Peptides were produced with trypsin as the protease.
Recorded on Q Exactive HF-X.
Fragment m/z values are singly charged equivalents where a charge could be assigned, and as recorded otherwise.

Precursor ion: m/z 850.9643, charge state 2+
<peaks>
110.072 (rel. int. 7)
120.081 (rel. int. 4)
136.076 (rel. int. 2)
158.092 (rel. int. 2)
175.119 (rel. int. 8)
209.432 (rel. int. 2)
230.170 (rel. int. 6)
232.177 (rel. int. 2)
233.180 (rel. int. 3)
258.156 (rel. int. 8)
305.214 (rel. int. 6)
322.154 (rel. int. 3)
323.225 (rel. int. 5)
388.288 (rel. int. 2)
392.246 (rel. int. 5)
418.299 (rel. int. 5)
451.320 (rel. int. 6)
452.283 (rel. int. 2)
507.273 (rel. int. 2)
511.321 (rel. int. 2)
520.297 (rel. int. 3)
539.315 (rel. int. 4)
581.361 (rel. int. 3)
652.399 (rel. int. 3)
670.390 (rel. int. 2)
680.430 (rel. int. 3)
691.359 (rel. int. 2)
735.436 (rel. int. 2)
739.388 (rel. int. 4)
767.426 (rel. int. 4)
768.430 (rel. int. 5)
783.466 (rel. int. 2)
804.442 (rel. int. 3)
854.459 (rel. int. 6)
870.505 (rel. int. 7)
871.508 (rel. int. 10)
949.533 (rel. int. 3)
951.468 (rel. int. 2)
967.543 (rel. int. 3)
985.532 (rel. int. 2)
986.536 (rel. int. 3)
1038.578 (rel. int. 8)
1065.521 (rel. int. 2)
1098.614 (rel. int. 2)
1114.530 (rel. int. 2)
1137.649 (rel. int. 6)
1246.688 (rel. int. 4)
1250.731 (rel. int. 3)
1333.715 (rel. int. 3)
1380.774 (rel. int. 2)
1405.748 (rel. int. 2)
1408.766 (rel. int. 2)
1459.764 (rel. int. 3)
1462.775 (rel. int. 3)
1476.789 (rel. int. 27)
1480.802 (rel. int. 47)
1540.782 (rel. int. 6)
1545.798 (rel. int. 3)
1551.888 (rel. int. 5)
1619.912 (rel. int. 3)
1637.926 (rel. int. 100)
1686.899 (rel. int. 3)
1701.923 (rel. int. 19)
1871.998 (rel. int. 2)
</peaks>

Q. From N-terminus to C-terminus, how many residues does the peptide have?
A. 12 residues long.

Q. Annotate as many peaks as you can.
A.
120.081  imm. F
158.092  y1-NH3
175.119  y1
258.156  y2-CH4SO
305.214  tag ion
322.154  y2
392.246  b1
511.321  a2
539.315  b2
652.399  b3
670.390  y6-CH4SO
767.426  b4
854.459  b5
870.505  y8-CH4SO
949.533  b6-H2O
967.543  b6
985.532  y9-CH4SO
1038.578  b7
1098.614  y10-CH4SO
1137.649  b8
1250.731  b9

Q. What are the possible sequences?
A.
  [TMTpro]-SFIDSIAVLEM[Oxidation]R (confidence 0.99)

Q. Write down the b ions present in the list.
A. b1, b2, b3, b4, b5, b6, b7, b8 and b9.

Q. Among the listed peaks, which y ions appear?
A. y1 and y2.

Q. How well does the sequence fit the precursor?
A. That is an error of +0.1 ppm, since the calculated m/z is 850.9643.